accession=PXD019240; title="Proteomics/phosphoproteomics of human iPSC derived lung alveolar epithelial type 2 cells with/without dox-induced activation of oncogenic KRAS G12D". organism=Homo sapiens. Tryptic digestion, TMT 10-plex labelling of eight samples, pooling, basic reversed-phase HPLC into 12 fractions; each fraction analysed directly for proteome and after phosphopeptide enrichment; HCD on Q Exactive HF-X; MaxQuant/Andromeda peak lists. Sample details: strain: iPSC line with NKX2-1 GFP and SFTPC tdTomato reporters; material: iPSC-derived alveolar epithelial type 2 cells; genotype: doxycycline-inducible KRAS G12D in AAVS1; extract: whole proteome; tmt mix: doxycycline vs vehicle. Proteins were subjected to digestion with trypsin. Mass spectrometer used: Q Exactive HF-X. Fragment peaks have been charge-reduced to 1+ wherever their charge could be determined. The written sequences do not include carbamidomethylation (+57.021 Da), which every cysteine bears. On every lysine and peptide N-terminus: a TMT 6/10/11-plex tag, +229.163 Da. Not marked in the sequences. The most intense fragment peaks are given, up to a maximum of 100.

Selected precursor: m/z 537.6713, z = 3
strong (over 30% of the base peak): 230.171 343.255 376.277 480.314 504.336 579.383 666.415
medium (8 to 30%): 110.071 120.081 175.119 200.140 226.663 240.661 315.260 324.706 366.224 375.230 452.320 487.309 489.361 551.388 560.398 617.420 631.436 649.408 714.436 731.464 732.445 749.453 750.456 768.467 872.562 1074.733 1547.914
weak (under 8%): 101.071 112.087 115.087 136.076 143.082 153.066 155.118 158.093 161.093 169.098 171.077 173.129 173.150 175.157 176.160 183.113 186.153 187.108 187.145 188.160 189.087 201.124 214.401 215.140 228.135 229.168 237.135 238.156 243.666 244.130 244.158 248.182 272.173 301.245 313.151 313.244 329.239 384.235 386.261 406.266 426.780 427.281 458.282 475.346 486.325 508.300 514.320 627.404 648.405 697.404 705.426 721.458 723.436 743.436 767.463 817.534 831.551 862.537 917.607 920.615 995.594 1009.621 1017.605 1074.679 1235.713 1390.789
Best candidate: LHVSTINLQK
How sure: near certain
Modifications: only the fixed ones; Theoretical neutral mass: 1609.9921 Da; Precursor mass error: -0.0 ppm; Matched intensity: 64%; Backbone bonds with an ion: 9 of 9; Species: Homo sapiens; Observed mass: 1609.992 Da; Residues the ladder does not order: none
Ions assigned: imm. Q 101.071, imm. H 110.071, int ST-28 161.093, int VS-18 169.098, int ST-18 171.077, int VS 187.108, int TI-28 187.145, int ST 189.087, int IN-28 200.140, int TI 215.140, int IN 228.135, whole tag 230.171, int HV 237.135, b_2^2+ 240.661, y_2-17^2+ 244.158, a_1 315.260, b_4-18^2+ 324.706, b_1 343.255, b_5-18^2+ 375.230, y_1 376.277, b_5^2+ 384.235, a_2 452.320, b_2 480.314, y_2-18 486.325, y_2-17 487.309, y_2 504.336, y_7-17^2+ 508.300, a_3 551.388, b_3 579.383, y_3 617.420, b_4-18 648.405, b_4 666.415, y_4-17 714.436, y_4 731.464, b_5-18 749.453, b_5 767.463, b_6-18 862.537